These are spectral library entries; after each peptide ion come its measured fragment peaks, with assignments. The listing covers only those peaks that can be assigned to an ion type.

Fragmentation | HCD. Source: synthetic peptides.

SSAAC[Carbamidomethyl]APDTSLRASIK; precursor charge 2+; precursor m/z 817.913
* mz=129.102, I=57, ann=y1-H2O
* mz=130.086, I=31, ann=y1-NH3
* mz=147.113, I=92, ann=y1
* mz=157.061, I=26, ann=b2-H2O
* mz=175.071, I=22, ann=b2
* mz=228.098, I=159, ann=b3-H2O
* mz=232.074, I=41, ann=int AC[Carbamidomethyl]
* mz=246.108, I=120, ann=b3
* mz=260.196, I=38, ann=y2
* mz=289.150, I=32, ann=a4
* mz=299.135, I=28, ann=b4-H2O
* mz=303.111, I=61, ann=int AAC[Carbamidomethyl]
* mz=317.145, I=159, ann=b4
* mz=374.150, I=22, ann=int AAC[Carbamidomethyl]A
* mz=418.265, I=27, ann=y4
* mz=449.182, I=24, ann=a5
* mz=459.166, I=69, ann=b5-H2O
* mz=477.176, I=100, ann=b5
* mz=520.218, I=31, ann=a6
* mz=530.202, I=90, ann=b6-H2O
* mz=544.309, I=86, ann=y10++
* mz=548.213, I=126, ann=b6
* mz=574.365, I=44, ann=y5
* mz=579.827, I=52, ann=y11++
* mz=659.842, I=155, ann=y12++
* mz=679.308, I=40, ann=b14-H2O++
* mz=687.453, I=26, ann=y6
* mz=688.320, I=24, ann=b14++
* mz=695.361, I=195, ann=y13++
* mz=730.879, I=147, ann=y14++
* mz=735.855, I=26, ann=b15-H2O++
* mz=760.298, I=40, ann=b8
* mz=774.395, I=29, ann=y15++
* mz=774.483, I=52, ann=y7
* mz=808.910, I=156, ann=p-H2O++
* mz=809.411, I=169, ann=p-H2O++ iso1
* mz=875.531, I=199, ann=y8
* mz=990.552, I=50, ann=y9
* mz=1069.597, I=35, ann=y10-H2O
* mz=1070.591, I=46, ann=y10-NH3
* mz=1087.610, I=1000, ann=y10
* mz=1158.647, I=322, ann=y11
* mz=1217.552, I=22, ann=b12
* mz=1318.677, I=174, ann=y12
* mz=1375.629, I=41, ann=b14
* mz=1389.707, I=31, ann=y13
* mz=1390.714, I=32, ann=y13 iso1
* mz=1488.719, I=68, ann=b15
Estimated probability: 99%

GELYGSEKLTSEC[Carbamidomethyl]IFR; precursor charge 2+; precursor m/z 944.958
* mz=136.075, I=66, ann=immonium Y
* mz=175.119, I=120, ann=y1
* mz=187.071, I=145, ann=b2
* mz=272.160, I=40, ann=a3
* mz=300.155, I=418, ann=b3
* mz=322.187, I=63, ann=y2
* mz=402.197, I=44, ann=int GSEK
* mz=435.223, I=68, ann=a4
* mz=435.270, I=39, ann=y3
* mz=463.219, I=43, ann=b4
* mz=520.240, I=59, ann=b5
* mz=577.303, I=69, ann=y9++
* mz=595.302, I=184, ann=y4
* mz=607.272, I=66, ann=b6
* mz=685.341, I=116, ann=y11++
* mz=713.853, I=427, ann=y12++
* mz=718.303, I=113, ann=b7-H2O
* mz=724.345, I=88, ann=y5
* mz=736.314, I=108, ann=b7
* mz=786.378, I=76, ann=y13-H2O++
* mz=795.385, I=911, ann=y13++
* mz=811.376, I=330, ann=y6
* mz=851.926, I=912, ann=y14++
* mz=864.407, I=85, ann=b8
* mz=912.427, I=731, ann=y7
* mz=916.449, I=98, ann=y15++
* mz=935.954, I=1000, ann=p-H2O++
* mz=949.502, I=44, ann=a9
* mz=959.482, I=61, ann=b9-H2O
* mz=977.494, I=351, ann=b9
* mz=1025.508, I=862, ann=y8
* mz=1078.538, I=144, ann=b10
* mz=1153.602, I=534, ann=y9
* mz=1276.604, I=39, ann=b12-H2O
* mz=1282.645, I=294, ann=y10
* mz=1294.614, I=88, ann=b12
* mz=1369.675, I=279, ann=y11
* mz=1426.699, I=688, ann=y12
* mz=1567.725, I=47, ann=b14
* mz=1589.764, I=223, ann=y13
* mz=1714.800, I=48, ann=b15
Estimated probability: 99%

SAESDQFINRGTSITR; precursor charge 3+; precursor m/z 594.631
* mz=131.082, I=288, ann=a2
* mz=159.076, I=326, ann=b2
* mz=173.093, I=14, ann=int AE-CO
* mz=201.087, I=20, ann=int AE
* mz=201.123, I=11, ann=int SI
* mz=217.082, I=11, ann=int ES
* mz=260.124, I=12, ann=a3
* mz=288.119, I=105, ann=b3
* mz=375.150, I=25, ann=b4
* mz=395.730, I=23, ann=y7++
* mz=452.751, I=138, ann=y8++
* mz=472.165, I=13, ann=b5-H2O
* mz=476.283, I=29, ann=y4
* mz=490.180, I=12, ann=b5
* mz=509.294, I=145, ann=y9++
* mz=541.942, I=72, ann=y14+++
* mz=565.620, I=40, ann=y15+++
* mz=574.767, I=13, ann=b10++
* mz=582.829, I=188, ann=y10++
* mz=588.629, I=227, ann=p-H2O+++
* mz=634.349, I=29, ann=y6
* mz=638.346, I=30, ann=y11-NH3++
* mz=646.857, I=174, ann=y11++
* mz=695.858, I=14, ann=y12-NH3++
* mz=704.370, I=250, ann=y12++
* mz=738.884, I=30, ann=y13-H2O++
* mz=739.379, I=36, ann=y13-NH3++
* mz=747.887, I=883, ann=y13++
* mz=765.309, I=12, ann=b7
* mz=803.404, I=131, ann=y14-H2O++
* mz=812.409, I=1000, ann=y14++
* mz=847.928, I=43, ann=y15++
Estimated probability: 99%